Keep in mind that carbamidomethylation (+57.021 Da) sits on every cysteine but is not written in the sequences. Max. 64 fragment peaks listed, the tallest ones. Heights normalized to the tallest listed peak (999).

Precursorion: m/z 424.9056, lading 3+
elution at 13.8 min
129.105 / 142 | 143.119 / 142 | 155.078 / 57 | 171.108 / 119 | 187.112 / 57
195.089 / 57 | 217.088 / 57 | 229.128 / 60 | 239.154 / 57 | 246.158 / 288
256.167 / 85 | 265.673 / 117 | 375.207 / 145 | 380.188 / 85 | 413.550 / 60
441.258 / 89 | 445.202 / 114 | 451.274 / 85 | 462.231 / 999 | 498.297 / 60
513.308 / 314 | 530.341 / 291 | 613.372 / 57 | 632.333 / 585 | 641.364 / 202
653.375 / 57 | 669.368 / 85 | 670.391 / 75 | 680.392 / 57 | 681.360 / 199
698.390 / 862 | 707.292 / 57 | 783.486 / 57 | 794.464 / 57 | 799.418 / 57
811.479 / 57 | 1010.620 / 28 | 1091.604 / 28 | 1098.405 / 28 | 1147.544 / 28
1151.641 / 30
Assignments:
| m/z | ion |
|---|---|
| 246.158 | y2 |
| 462.231 | y4 |
| 632.333 | y6 |
| 513.308 | b5 |
| 641.364 | b6 |
| 698.390 | b7 |
| 811.479 | b8 |
| 229.128 | y2-NH3 |
| 445.202 | y4-NH3 |
| 799.418 | y8-H2O |
| 239.154 | b2-NH3 |
| 680.392 | b7-H2O |
| 681.360 | b7-NH3 |
| 794.464 | b8-NH3 |
| 613.372 | a6 |
First choice: VRVTGQGLSEAR
Posterior probability: 90%
Alternative assignments: none in contention
Mods: none
Elemental formula: C52H93N19O18
Precursor error: +0.3 ppm
Share of listed intensity explained: 65%
Observed mass: 1271.695 Da

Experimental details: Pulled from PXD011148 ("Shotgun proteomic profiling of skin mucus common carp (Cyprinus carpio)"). The biological material was derived from Cyprinus carpio. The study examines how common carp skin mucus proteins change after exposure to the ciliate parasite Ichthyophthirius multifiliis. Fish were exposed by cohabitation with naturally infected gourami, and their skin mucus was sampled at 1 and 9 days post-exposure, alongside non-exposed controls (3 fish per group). Experimental condition: material: skin mucus; treatment: non-exposed control; group: non-exposed control. Cleaved with trypsin. Acquisition instrument: TripleTOF 5600.